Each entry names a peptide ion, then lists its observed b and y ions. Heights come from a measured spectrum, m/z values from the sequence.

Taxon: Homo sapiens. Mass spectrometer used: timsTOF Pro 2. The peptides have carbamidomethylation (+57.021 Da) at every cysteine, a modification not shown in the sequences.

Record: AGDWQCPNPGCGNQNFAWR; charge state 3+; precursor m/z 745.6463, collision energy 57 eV
430.172 36 b4
432.235 36 y3
558.231 64 b5
579.304 81 y4
653.791 62 y11^2
693.347 33 y5
718.261 47 b6
759.339 65 y13^2
821.405 24 y6
839.354 100 y14^2
929.357 51 b8
935.448 45 y7
992.470 65 y8
1083.431 60 b10
1152.500 72 y9
1209.522 27 y10
1306.575 48 y11

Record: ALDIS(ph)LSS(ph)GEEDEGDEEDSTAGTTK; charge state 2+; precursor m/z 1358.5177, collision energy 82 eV
300.155 36 b3
349.208 37 y3
406.230 20 y4
413.239 59 b4
477.267 100 y5
578.314 50 y6
665.346 39 y7
780.354 32 b7
780.373 80 y8
909.416 32 y9
1038.459 26 y10
1133.416 20 b10
1153.485 34 y11
1210.507 42 y12
1262.459 6 b11
1339.550 29 y13
1454.577 53 y14
1712.662 58 y16
1769.683 12 y17
1807.620 6 b16
1936.662 32 b17

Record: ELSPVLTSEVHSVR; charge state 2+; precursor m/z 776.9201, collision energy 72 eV
498.278 45 y4
526.287 71 b5
597.347 42 y5
726.389 69 y6
813.421 27 y7
914.469 81 y8
1027.553 100 y9
1126.621 50 y10
1223.674 41 y11
1310.706 26 y12